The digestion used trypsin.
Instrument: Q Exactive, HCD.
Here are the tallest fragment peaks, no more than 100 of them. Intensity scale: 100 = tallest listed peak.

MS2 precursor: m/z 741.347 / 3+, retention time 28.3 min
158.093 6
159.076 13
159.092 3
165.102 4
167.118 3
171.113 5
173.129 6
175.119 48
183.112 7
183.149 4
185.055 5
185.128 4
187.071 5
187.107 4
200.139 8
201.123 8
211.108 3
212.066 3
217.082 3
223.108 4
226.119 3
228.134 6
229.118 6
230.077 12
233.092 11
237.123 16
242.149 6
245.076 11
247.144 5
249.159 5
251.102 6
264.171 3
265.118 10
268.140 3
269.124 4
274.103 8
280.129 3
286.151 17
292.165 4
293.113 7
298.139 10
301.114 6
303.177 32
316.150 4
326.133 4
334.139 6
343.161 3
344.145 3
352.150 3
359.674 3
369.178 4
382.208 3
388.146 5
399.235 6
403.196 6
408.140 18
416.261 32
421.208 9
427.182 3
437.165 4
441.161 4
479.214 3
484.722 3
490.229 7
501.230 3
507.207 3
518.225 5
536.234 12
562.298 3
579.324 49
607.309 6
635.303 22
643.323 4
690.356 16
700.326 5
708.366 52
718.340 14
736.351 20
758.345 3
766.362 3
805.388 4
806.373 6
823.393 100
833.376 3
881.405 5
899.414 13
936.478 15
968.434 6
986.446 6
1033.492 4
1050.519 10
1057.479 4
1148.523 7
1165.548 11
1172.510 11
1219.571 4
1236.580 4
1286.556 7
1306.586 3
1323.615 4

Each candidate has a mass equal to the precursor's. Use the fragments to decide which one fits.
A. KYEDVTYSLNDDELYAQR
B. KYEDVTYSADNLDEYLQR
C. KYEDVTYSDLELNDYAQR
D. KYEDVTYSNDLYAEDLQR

B

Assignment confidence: secure, 99%
Peak labels: 175.119 = y1, 303.177 = y2, 416.261 = y3, 579.324 = y4, 708.366 = y5, 823.393 = y6, 936.478 = y7, 1050.519 = y8, 1165.548 = y9, 1236.580 = y10, 1323.615 = y11, 292.165 = b2, 421.208 = b3, 211.108 = b3++, 536.234 = b4, 635.303 = b5, 736.351 = b6, 899.414 = b7, 986.446 = b8, 1057.479 = b9, 1172.510 = b10, 1286.556 = b11, 700.326 = b12++, 158.093 = y1-NH3, 286.151 = y2-NH3, 399.235 = y3-NH3, 562.298 = y4-NH3, 690.356 = y5-H2O, 805.388 = y6-H2O, 806.373 = y6-NH3, 1033.492 = y8-NH3, 1148.523 = y9-NH3, 1306.586 = y11-NH3, 403.196 = b3-H2O, 518.225 = b4-H2O, 718.340 = b6-H2O, 359.674 = b6-H2O++, 881.405 = b7-H2O, 968.434 = b8-H2O, 484.722 = b8-H2O++, 264.171 = a2, 607.309 = a5, 159.076 = int SA, 173.129 = int VT-CO, 183.112 = int VT-H2O, 187.071 = int AD, 200.139 = int NL-CO, 201.123 = int VT, 217.082 = int ED-CO, 223.108 = int YS-CO, 228.134 = int NL, 229.118 = int LD, 230.077 = int DN, 233.092 = int YS-H2O, 237.123 = int TY-CO, 242.149 = int LQ, 245.076 = int ED, 251.102 = int YS, 265.118 = int TY, 274.103 = int SAD, 293.113 = int YE, 298.139 = int DVT-H2O, 301.114 = int ADN, 316.150 = int DVT, 326.133 = int EDV-H2O, 334.139 = int TYS-H2O, 343.161 = int DNL, 344.145 = int EDV, 352.150 = int TYS, 388.146 = int SADN, 408.140 = int YED, 437.165 = int YSAD, 479.214 = int DVTY, 507.207 = int YEDV